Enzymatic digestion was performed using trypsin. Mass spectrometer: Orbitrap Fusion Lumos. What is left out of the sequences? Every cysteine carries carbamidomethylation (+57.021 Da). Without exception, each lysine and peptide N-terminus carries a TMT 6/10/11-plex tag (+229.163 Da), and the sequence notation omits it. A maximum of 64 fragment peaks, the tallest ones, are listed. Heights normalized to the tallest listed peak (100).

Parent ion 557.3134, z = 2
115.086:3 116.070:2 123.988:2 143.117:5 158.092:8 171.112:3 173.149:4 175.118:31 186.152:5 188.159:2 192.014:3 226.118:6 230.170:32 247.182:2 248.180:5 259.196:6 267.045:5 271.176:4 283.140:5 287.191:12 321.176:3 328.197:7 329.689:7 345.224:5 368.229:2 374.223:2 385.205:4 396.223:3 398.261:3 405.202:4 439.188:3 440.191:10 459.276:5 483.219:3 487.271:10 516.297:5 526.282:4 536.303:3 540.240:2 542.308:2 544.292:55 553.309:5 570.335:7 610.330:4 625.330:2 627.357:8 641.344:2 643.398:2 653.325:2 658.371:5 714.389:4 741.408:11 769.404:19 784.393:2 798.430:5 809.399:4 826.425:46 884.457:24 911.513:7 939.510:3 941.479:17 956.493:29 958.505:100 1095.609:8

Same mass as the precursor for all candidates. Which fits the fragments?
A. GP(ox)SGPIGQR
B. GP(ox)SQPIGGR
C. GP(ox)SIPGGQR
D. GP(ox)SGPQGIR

D: GP(ox)SGPQGIR.

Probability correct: 90%
Assignments: 143.117: int. GI-28 | 158.092: y1-17 | 171.112: int. GI | 175.118: y1 | 226.118: int. PQ | 230.170: tag ion | 259.196: a1 | 271.176: y2-17 | 283.140: int. GPQ | 287.191: b1 | 328.197: y3-17 | 345.224: y3 | 396.223: int. PQGI | 459.276: a3 | 483.219: int. P(ox)SGPQ | 487.271: b3 | 516.297: a4 | 526.282: b4-18 | 540.240: int. P(ox)SGPQG | 544.292: b4 | 553.309: y5-17 | 570.335: y5 | 610.330: y6-17 | 627.357: y6 | 641.344: b5 | 714.389: y7 | 741.408: a6 | 769.404: b6 | 798.430: a7 | 809.399: b7-17 | 826.425: b7 | 911.513: a8 | 939.510: b8